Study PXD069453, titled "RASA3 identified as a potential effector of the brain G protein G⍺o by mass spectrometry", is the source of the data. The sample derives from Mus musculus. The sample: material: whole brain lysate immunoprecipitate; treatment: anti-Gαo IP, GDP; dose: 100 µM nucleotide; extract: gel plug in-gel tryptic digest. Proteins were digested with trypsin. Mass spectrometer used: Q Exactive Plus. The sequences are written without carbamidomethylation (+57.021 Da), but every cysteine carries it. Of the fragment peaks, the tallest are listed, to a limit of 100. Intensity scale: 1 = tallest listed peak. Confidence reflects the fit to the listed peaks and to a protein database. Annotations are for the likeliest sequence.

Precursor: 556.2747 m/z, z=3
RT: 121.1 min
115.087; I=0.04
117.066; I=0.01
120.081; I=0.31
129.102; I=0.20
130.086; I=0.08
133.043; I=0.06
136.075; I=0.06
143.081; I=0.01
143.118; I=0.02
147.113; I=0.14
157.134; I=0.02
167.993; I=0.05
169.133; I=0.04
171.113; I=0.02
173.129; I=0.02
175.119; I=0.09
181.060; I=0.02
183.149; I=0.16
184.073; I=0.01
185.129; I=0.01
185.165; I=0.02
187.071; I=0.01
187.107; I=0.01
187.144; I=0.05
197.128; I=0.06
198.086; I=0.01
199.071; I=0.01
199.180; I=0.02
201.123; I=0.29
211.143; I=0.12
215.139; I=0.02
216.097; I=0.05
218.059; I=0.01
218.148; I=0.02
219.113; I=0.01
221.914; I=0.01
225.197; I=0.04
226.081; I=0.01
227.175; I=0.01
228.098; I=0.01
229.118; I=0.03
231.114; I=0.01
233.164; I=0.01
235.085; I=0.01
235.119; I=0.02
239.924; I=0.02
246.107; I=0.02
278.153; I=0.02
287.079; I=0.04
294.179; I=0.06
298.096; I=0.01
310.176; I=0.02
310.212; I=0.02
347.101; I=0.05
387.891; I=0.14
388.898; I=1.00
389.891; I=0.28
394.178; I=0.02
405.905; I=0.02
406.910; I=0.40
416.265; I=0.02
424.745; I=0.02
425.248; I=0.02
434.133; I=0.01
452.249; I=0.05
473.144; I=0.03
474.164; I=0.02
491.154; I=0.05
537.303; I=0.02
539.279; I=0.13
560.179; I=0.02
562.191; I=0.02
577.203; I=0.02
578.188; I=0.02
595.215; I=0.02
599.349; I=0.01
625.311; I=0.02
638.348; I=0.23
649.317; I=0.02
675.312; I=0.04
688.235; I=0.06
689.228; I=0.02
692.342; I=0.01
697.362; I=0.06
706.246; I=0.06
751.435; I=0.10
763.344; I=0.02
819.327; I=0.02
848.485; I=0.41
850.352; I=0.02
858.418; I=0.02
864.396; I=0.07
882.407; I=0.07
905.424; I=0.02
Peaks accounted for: 117.066 a2, 120.081 immonium F, 129.102 y1-H2O, 130.086 y1-NH3, 133.043 immonium C(cam), 147.113 y1, 228.098 internal SSA-H2O, 246.107 internal SSA, 287.079 b3-H2O, 294.179 y2, 310.212 internal PLV, 347.101 internal CGE, 424.745 y8^2, 425.248 y8^2 13C, 434.133 internal SCGE, 452.249 y4, 473.144 b5-H2O, 491.154 b5, 539.279 y5, 560.179 b6-H2O, 578.188 b6, 638.348 y6, 688.235 b7-H2O, 689.228 b7-NH3, 706.246 b7, 751.435 y7, 819.327 b8, 848.485 y8
Peptide matches:
  GSCGESQLPLVSSAFK, probability 0.99
Modified residues: only the fixed ones
Molecular formula: C71H115N19O25S
Precursor error: -0.6 ppm
Cleavages seen: 10 of 15
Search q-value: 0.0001
Taxon: Mus musculus
Precursor neutral mass: 1665.802 Da
Residues whose order the peaks leave open: G1-E5, S13-A14